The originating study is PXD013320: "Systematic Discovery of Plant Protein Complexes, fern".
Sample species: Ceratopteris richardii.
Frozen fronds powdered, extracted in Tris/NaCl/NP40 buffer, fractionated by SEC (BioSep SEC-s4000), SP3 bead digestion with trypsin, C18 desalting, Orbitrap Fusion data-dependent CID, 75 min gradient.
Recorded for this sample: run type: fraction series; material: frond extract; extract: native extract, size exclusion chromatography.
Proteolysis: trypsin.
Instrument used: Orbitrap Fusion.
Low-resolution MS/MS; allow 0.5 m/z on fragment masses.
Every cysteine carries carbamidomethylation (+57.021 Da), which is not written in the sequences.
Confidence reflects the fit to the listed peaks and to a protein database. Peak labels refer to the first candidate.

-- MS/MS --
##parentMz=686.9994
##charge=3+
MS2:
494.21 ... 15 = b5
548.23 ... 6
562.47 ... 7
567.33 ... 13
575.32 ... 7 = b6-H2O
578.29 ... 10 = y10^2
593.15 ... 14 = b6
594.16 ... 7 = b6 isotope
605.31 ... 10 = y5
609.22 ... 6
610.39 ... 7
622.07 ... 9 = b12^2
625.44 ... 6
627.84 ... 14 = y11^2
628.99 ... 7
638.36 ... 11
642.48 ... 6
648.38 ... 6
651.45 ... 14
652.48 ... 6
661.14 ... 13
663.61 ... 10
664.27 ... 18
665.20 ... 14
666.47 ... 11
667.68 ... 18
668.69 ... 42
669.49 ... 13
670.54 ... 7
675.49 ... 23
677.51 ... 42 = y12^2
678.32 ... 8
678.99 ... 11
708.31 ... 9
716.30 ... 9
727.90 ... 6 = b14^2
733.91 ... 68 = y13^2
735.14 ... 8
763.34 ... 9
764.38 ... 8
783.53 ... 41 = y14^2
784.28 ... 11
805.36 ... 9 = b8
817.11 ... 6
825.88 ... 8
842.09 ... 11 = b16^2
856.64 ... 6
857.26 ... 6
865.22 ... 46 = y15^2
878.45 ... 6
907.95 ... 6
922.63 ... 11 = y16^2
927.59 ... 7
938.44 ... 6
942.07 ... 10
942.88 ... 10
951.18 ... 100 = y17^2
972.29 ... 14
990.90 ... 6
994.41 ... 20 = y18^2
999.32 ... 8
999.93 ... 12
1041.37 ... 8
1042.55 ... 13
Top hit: ASGDYVIVVSHNPDNNTTR (prob. 0.99)
Modified residues: none; Monoisotopic mass: 2057.9766 Da; Source protein: 60S ribosomal protein L8 (KP509_30G024600, A0A8T2R2A4); Protein positions: 129-147; Taxon: Ceratopteris richardii; Residues whose order the peaks leave open: S10-N12, P13-D14, T17-R19